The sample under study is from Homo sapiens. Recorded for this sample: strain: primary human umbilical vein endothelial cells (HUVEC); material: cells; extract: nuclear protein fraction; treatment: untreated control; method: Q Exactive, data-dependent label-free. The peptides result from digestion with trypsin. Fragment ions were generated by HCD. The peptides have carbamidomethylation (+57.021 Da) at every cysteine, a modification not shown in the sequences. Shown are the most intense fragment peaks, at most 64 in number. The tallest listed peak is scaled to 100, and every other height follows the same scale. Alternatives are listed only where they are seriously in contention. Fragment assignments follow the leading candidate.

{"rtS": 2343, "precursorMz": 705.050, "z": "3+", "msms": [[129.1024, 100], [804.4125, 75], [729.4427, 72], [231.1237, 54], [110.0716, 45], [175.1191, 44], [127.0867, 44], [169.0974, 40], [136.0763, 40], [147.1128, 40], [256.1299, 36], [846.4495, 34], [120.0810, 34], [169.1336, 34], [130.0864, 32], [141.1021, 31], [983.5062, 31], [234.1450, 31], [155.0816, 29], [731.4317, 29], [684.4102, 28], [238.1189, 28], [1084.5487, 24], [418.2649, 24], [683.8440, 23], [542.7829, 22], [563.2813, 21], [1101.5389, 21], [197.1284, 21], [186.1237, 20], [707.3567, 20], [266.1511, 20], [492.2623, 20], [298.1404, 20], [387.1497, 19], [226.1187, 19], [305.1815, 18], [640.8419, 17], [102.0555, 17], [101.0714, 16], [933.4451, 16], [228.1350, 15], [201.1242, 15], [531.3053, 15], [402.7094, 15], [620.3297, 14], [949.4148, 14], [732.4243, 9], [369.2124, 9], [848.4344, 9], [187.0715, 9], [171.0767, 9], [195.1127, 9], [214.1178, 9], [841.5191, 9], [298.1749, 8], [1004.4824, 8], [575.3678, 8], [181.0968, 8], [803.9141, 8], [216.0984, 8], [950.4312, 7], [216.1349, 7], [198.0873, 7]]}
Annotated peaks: 147.11 y1 | 234.15 y2 | 305.18 y3 | 418.26 y4 | 620.33 y6 | 707.36 y7 | 804.41 y8 | 402.71 y8++ | 933.45 y9 | 1004.48 y10 | 1101.54 y11 | 683.84 y14++ | 155.08 b2 | 256.13 b3 | 369.21 b4 | 848.43 b17++ | 129.10 y1-H2O | 130.09 y1-NH3 | 216.13 y2-H2O | 201.12 y4-NH3++ | 238.12 b3-H2O | 729.44 b7-H2O | 127.09 a2 | 228.14 a3 | 141.10 int PA-CO | 169.10 int PA | 195.11 int PP | 266.15 int PPA | 298.14 int PAE | 387.15 int PSSD | 563.28 int PPAPAE | 102.06 immonium E | 110.07 immonium H
Suggested sequence: GPTLLKHPPAPAEPSSDLASK, secure, 99%
Modifications: none | Formula: C94H153N25O30 | Share of listed intensity explained: 60% | Order taken from the database: G1-P2, L5-H7, P8-A10, S16-D17